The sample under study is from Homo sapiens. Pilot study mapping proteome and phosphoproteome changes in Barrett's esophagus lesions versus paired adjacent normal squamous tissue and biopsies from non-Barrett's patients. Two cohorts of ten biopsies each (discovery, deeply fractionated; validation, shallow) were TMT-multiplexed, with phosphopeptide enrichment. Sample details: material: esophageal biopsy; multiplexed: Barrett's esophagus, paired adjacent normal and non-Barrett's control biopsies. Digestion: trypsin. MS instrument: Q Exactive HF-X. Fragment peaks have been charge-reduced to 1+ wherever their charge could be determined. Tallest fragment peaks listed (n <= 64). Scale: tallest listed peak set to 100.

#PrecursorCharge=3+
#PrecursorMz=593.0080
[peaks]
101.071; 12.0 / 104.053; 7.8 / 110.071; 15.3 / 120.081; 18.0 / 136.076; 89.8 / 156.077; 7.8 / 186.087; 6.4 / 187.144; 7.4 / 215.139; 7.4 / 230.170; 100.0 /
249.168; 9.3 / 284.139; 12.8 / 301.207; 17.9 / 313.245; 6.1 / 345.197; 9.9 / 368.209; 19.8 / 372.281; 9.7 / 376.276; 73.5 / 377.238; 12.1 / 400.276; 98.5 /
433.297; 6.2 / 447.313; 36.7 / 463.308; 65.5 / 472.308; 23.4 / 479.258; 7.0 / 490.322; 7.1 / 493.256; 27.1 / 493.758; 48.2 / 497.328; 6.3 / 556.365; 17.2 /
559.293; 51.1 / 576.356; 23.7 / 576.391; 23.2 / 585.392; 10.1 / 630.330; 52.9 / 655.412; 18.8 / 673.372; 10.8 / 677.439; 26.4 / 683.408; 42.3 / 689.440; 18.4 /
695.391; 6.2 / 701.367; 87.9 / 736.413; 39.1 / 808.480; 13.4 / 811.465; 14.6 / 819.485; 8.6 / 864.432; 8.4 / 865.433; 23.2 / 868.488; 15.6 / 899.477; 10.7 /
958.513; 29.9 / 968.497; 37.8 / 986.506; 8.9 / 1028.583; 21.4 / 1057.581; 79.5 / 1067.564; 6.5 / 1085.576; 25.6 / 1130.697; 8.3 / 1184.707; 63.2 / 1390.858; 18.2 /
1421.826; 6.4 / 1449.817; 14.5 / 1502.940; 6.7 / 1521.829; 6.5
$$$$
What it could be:
1. [+229.1629]-AVPWQGTMTLSK[+229.1629] 99%
Calculated mass: 1776.0010 Da
Explained intensity: 34%
Cleavages seen: 11 of 11
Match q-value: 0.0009
Protein's organism: Homo sapiens
Specificity: one end was not made by the enzyme
Peak annotations: 101.071 is imm. Q | 104.053 is imm. M | 230.170 is intact tag | 301.207 is b1 | 372.281 is a2 | 376.276 is y1 | 400.276 is b2 | 463.308 is y2 | 497.328 is b3 | 576.391 is y3 | 655.412 is a4 | 677.439 is y4 | 683.408 is b4 | 808.480 is y5 | 811.465 is b5 | 868.488 is b6